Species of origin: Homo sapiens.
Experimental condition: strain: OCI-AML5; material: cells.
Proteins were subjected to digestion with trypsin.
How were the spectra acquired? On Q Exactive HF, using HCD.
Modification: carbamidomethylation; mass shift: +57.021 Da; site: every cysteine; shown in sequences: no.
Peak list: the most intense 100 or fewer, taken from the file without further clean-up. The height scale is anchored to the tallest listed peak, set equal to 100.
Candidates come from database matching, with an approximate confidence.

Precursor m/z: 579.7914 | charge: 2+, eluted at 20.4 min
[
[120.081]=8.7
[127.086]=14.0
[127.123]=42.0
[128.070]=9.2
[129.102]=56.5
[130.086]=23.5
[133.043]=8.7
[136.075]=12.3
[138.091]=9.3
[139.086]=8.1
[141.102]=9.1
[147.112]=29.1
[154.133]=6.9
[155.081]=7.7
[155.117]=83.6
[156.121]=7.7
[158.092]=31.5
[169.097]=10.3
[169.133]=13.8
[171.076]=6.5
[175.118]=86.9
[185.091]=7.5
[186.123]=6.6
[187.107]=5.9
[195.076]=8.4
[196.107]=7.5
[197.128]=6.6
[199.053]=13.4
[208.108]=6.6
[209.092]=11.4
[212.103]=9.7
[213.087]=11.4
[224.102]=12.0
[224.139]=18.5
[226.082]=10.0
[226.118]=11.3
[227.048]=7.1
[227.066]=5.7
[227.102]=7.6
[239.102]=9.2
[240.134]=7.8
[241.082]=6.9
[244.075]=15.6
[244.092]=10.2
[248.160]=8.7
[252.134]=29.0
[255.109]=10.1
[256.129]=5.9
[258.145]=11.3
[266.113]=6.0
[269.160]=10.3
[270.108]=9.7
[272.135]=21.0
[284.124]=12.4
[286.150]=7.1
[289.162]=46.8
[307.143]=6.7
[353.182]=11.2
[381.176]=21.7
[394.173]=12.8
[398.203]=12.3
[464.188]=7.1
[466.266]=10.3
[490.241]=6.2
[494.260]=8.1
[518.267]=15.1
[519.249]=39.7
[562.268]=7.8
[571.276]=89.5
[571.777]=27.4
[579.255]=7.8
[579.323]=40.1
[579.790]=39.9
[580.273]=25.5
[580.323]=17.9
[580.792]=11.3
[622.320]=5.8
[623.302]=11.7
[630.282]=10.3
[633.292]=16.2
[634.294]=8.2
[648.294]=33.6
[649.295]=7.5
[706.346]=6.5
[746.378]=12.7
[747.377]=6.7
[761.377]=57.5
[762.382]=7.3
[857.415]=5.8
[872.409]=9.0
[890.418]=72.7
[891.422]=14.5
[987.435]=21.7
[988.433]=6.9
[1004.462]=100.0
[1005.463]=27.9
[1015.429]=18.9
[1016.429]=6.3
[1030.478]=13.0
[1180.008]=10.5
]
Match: (+26)-KNELETENR - 90%
Monoisotopic mass: 1157.5677 Da; Protein match: Protein Hook homolog 3 (HOOK3, Q86VS8); Species: Homo sapiens; Neutral mass: 1157.568 Da
Explained peaks: a1+ = 127.12; b1+ = 155.12; b1+ M+1 = 156.12; y1-NH3+ = 158.09; y1+ = 175.12; internal-NE-H2O = 226.08; internal-NE = 244.09; b2-NH3+ = 252.13; b2+ = 269.16; y2-NH3+ = 272.14; y2+ = 289.16; b3-NH3+ = 381.18; b3+ = 398.20; b4-NH3+ = 494.26; y4+ = 519.25; precursor-NH3++ = 571.28; precursor-NH3++ M+1 = 571.78; precursor++ = 579.79; b5-H2O+ = 622.32; b5-NH3+ = 623.30; y5-H2O+ = 630.28; y5+ = 648.29; y5+ M+1 = 649.30; y6+ = 761.38; y6+ M+1 = 762.38; y7-H2O+ = 872.41; y7+ = 890.42; y7+ M+1 = 891.42; y8-NH3+ = 987.44; y8-NH3+ M+1 = 988.43; y8+ = 1004.46; y8+ M+1 = 1005.46